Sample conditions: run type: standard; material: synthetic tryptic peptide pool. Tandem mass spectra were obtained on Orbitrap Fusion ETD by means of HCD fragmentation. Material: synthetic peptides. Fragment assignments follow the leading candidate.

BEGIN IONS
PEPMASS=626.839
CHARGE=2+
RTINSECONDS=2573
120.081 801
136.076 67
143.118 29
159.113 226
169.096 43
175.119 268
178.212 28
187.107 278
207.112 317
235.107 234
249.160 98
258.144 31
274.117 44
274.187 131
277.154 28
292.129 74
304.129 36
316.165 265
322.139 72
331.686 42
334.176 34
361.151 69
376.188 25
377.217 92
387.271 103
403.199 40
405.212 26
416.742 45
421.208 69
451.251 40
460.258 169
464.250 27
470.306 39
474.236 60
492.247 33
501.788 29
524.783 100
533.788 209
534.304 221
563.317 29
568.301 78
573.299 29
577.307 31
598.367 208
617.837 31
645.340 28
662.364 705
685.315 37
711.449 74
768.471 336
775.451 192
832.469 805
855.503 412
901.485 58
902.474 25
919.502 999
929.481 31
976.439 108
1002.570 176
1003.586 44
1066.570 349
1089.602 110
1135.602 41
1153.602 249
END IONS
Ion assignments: 175.119 is y1 | 274.187 is y2 | 387.271 is y3 | 534.304 is y4 | 662.364 is y5 | 331.686 is y5++ | 775.451 is y6 | 832.469 is y7 | 416.742 is y7++ | 919.502 is y8 | 460.258 is y8++ | 1066.570 is y9 | 533.788 is y9++ | 1153.602 is y10 | 577.307 is y10++ | 187.107 is b2 | 334.176 is b3 | 421.208 is b4 | 470.306 is y4-CH4SO | 598.367 is y5-CH4SO | 645.340 is y5-NH3 | 711.449 is y6-CH4SO | 768.471 is y7-CH4SO | 855.503 is y8-CH4SO | 901.485 is y8-H2O | 902.474 is y8-NH3 | 451.251 is y8-H2O++ | 1002.570 is y9-CH4SO | 501.788 is y9-CH4SO++ | 524.783 is y9-H2O++ | 1089.602 is y10-CH4SO | 568.301 is y10-H2O++ | 169.096 is b2-H2O | 316.165 is b3-H2O | 403.199 is b4-H2O | 573.299 is b6-H2O | 159.113 is a2 | 617.837 is precursor-H2O++ | 207.112 is int SF-CO | 235.107 is int SF | 258.144 is int SGI | 274.117 is int FSG-H2O | 292.129 is int FSG | 304.129 is int SFS-H2O | 322.139 is int SFS | 405.212 is int FSGI | 120.081 is imm. F | 1003.586 is y9-CH4SO isotope
Proposed sequence: VSFSGIQM[Oxidation]LVR (0.99)
Modified residues: oxidation on M8; Calculated mass: 1251.6645 Da; Neutral mass: 1251.663 Da